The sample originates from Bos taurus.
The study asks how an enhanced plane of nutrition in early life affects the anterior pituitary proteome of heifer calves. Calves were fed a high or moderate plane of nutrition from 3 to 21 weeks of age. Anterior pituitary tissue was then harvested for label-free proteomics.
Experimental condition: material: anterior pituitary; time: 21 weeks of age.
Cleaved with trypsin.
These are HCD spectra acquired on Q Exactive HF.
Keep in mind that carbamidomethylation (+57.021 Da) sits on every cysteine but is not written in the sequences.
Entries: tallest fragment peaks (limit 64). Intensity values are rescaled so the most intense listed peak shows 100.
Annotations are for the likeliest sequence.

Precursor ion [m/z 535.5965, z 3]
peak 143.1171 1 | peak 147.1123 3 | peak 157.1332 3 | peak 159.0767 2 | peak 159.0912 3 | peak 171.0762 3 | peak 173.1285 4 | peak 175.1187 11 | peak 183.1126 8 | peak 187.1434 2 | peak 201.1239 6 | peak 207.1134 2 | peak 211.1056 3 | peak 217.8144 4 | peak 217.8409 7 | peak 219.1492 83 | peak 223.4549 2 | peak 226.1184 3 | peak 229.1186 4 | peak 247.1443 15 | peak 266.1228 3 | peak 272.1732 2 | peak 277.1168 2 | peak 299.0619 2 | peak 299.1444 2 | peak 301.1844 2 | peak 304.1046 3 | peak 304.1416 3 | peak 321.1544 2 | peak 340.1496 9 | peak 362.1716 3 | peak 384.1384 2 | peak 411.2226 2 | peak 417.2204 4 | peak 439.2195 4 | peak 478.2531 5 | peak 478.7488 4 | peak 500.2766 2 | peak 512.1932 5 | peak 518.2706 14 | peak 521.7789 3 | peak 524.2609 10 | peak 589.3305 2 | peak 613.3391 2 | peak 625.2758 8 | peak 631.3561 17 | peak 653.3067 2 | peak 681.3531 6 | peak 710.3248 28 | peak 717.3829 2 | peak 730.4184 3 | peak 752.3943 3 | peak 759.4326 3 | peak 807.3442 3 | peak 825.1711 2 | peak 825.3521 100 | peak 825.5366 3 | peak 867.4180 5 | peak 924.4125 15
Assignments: {"y1": 147.1123, "y5": 681.3531, "y6": 752.3943, "y7": 867.4180, "b3": 384.1384, "b4": 512.1932, "b5": 625.2758, "b8": 924.4125, "y4-H2O": 500.2766, "b5-H2O^2": 304.1416}
First choice: DMHQILDAYENKK
Match probability: 0.90
Close rivals: none
Modified residues: none
Monoisotopic mass: 1603.7664 Da
Error: +0.8 ppm
Share of listed intensity explained: 11%
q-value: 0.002
Organism: Bos taurus
Measured neutral mass: 1603.768 Da
Order taken from the database: D1-H3, Y9-K12